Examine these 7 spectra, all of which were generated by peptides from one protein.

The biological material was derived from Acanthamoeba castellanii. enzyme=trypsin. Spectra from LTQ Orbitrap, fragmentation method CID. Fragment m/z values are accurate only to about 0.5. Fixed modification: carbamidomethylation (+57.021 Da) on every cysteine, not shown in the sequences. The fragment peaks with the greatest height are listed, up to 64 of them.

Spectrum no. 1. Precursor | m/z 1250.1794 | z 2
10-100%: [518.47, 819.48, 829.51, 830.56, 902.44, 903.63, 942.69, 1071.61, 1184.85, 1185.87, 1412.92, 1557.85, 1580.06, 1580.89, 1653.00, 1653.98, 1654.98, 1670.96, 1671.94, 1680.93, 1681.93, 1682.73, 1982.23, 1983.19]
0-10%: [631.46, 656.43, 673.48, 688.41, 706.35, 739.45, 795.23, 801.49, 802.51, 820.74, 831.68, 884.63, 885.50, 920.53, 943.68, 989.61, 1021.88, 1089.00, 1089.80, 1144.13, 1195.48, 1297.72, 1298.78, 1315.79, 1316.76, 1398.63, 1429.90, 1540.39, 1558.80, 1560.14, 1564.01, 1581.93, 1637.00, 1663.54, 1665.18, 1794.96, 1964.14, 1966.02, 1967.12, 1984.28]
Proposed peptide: TIFDTQITPANINQLPTINVSAK
Certainty: 99%
Explained peaks: 1580.06 is y15, 829.51 is y8, 1580.89 is y15 isotope, 1670.96 is b15, 1680.93 is y16, 942.69 is y9, 1982.23 is b18, 1671.94 is b15 isotope, 1184.85 is y11, 830.56 is y8 isotope, 1653.00 is b15-H2O, 1557.85 is b14, 1071.61 is b10-NH3, 902.44 is b8-H2O, 1412.92 is b13-NH3, 518.47 is y5, 1983.19 is b18 isotope, 1185.87 is y11 isotope, 819.48 is b7, 920.53 is b8, 1298.78 is b12-NH3, 1558.80 is b14 isotope, 802.51 is b7-NH3, 943.68 is y9 isotope, 1315.79 is b12, 688.41 is b6-H2O, 1429.90 is b13, 801.49 is b7-H2O, 706.35 is b6, 1964.14 is b18-H2O, 631.46 is y6, 1316.76 is b12 isotope, 989.61 is a9

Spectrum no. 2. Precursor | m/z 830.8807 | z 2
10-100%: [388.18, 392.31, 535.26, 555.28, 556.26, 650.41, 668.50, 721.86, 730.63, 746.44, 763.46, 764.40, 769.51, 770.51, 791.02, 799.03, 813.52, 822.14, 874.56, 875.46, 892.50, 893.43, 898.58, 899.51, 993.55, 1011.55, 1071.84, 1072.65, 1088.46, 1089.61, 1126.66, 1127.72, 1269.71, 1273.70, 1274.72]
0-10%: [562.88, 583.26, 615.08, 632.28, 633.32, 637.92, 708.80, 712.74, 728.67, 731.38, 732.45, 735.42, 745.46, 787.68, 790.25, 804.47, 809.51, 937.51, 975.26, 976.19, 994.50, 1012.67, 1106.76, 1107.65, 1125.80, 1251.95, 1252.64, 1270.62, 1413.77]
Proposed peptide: SNWM[Oxidation]DLETIYGSTK
Certainty: 99%
Explained peaks: 555.28 is y5, 730.63 is y12^2+, 769.51 is y7, 898.58 is y8, 1126.66 is y10, 892.50 is b7, 668.50 is y6, 1273.70 is y11, 746.44 is b6-NH3, 899.51 is y8 isotope, 822.14 is precursor-H2O^2+, 763.46 is b6, 392.31 is y4, 1274.72 is y11 isotope, 535.26 is b4, 1127.72 is y10 isotope, 770.51 is y7 isotope, 1269.71 is b10, 993.55 is b8, 556.26 is y5 isotope, 1011.55 is y9, 650.41 is b5 or y6-H2O, 893.43 is b7 isotope, 388.18 is b3, 633.32 is b5-NH3, 632.28 is b5-H2O, 745.46 is b6-H2O, 1252.64 is b10-NH3, 994.50 is b8 isotope, 1270.62 is b10 isotope, 735.42 is a6, 787.68 is y13^2+, 1413.77 is b12, 1012.67 is y9 isotope

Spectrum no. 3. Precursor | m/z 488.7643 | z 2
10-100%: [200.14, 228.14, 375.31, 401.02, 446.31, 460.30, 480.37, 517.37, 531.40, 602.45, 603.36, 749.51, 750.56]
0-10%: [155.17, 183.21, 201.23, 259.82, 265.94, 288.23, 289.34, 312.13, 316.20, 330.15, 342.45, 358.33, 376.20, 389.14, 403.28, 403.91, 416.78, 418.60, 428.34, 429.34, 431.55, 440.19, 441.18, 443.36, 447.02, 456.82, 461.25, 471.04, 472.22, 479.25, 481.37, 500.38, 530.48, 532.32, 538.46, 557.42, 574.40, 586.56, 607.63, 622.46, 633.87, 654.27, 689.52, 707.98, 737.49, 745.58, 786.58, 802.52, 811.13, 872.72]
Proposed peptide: NLFAAGDLR
Certainty: 99%
Explained peaks: 749.51 is y7, 602.45 is y6, 375.31 is b3, 531.40 is y5, 200.14 is a2, 750.56 is y7 isotope, 460.30 is y4, 228.14 is b2, 603.36 is y6 isotope, 446.31 is b4, 517.37 is b5, 288.23 is y2, 429.34 is b4-NH3, 689.52 is b7, 500.38 is b5-NH3, 443.36 is y4-NH3, 376.20 is b3 isotope, 403.28 is y3, 557.42 is b6-NH3, 358.33 is b3-NH3, 428.34 is b4-H2O, 574.40 is b6, 461.25 is y4 isotope, 532.32 is y5 isotope, 802.52 is b8

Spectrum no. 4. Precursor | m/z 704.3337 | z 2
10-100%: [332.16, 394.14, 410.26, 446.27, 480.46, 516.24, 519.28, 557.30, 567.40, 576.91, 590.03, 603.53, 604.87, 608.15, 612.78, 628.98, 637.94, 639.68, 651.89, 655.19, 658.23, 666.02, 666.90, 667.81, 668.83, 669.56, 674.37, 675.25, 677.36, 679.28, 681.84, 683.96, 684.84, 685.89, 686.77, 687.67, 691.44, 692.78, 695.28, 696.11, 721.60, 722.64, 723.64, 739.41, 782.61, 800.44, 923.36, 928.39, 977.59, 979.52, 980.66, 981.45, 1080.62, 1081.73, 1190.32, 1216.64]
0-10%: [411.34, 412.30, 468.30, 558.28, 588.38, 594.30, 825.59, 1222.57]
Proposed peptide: GQAATGAQDQAYAR
Certainty: 99%
Explained peaks: 979.52 is y9, 695.28 is precursor-H2O^2+, 1080.62 is y10, 1081.73 is y10 isotope, 981.45 is b11-H2O, 1216.64 is b13-NH3, 557.30 is b7, 480.46 is y4, 928.39 is b10, 800.44 is b9, 980.66 is y9 isotope, 468.30 is b6-H2O, 412.30 is b5-NH3, 1222.57 is y12

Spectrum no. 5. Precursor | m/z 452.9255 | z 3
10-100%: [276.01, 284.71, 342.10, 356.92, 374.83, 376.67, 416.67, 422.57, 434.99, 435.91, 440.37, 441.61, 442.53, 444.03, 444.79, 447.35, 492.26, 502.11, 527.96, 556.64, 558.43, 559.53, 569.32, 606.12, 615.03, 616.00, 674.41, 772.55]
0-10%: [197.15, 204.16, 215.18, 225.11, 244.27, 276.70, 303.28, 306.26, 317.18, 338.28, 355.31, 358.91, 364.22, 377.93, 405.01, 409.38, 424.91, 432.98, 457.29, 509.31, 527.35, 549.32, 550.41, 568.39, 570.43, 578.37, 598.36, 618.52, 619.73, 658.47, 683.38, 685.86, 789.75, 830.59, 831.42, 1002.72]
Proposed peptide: KLLATFDQHVGK
Certainty: 99%
Explained peaks: 615.03 is y11^2+, 558.43 is y10^2+, 447.35 is precursor-H2O^3+, 284.71 is y5^2+, 606.12 is b11^2+ or y11-H2O^2+, 502.11 is y9^2+, 440.37 is y4, 674.41 is b6, 527.96 is b9^2+, 342.10 is y6^2+, 830.59 is y7, 204.16 is y2, 683.38 is y6, 355.31 is b3, 527.35 is b5, 509.31 is b5-H2O, 409.38 is b4-NH3, 303.28 is y3, 225.11 is b2-NH3

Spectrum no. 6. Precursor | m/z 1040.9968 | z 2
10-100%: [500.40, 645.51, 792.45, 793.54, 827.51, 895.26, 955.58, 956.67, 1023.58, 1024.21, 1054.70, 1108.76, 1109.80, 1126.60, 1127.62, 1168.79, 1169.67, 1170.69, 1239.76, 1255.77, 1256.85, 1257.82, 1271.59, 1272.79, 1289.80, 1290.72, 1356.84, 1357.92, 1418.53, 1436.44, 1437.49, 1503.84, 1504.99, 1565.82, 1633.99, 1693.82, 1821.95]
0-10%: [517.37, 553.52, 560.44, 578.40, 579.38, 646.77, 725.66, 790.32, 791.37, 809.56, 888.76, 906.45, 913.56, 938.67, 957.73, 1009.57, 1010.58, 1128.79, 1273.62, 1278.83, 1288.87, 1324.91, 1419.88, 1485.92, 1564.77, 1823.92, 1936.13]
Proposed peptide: ATFEEFTSNVYFQQELK
Certainty: 99%
Explained peaks: 955.58 is y7, 1126.60 is b10, 792.45 is y6, 1127.62 is b10 isotope, 645.51 is y5, 1255.77 is y10, 1289.80 is b11, 1054.70 is y8, 793.54 is y6 isotope, 1356.84 is y11, 1256.85 is y10 isotope, 1290.72 is b11 isotope, 1168.79 is y9, 1169.67 is y9 isotope, 500.40 is y4-NH3, 1271.59 is b11-H2O, 1821.95 is b15, 1504.99 is y12 isotope, 1503.84 is y12, 1010.58 is b9-NH3, 578.40 is b5, 560.44 is b5-H2O, 1009.57 is b9-H2O, 1485.92 is y12-H2O, 938.67 is y7-NH3, 517.37 is y4, 1419.88 is b12-NH3, 1564.77 is b13, 913.56 is b8

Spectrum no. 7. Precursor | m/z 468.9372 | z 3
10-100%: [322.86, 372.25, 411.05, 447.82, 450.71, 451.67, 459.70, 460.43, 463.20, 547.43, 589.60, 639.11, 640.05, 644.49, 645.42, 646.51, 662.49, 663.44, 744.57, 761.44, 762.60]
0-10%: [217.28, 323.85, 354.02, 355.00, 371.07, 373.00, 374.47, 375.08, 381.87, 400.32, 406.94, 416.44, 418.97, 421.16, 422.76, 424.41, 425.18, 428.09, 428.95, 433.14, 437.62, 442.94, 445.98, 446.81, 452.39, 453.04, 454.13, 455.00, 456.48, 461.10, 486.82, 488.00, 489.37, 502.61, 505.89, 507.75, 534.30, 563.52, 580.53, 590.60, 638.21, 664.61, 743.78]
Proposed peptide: KVYDGVVPFKPR
Certainty: 99%
Explained peaks: 644.49 is y5, 322.86 is y5^2+ or b6-H2O^2+, 639.11 is y11^2+, 589.60 is y10^2+, 450.71 is y8^2+, 662.49 is b6, 645.42 is y5 isotope, 761.44 is b7, 372.25 is y6^2+ or b7-H2O^2+, 663.44 is b6 isotope, 463.20 is precursor-H2O^3+, 411.05 is b11^3+, 547.43 is y4, 762.60 is b7 isotope, 400.32 is y3

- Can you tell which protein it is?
  linoleate 8R-lipoxygenase (ACA1_097600, L8GJT1).

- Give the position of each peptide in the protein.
  GQAATGAQDQAYAR (131-144), SNWMDLETIYGSTK (253-266), NLFAAGDLR (312-320), KVYDGVVPFKPR (539-550), ATFEEFTSNVYFQQELK (551-567), TIFDTQITPANINQLPTINVSAK (819-841), KLLATFDQHVGK (842-853).

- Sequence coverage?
  A total of 101 of 1175 residues (9%).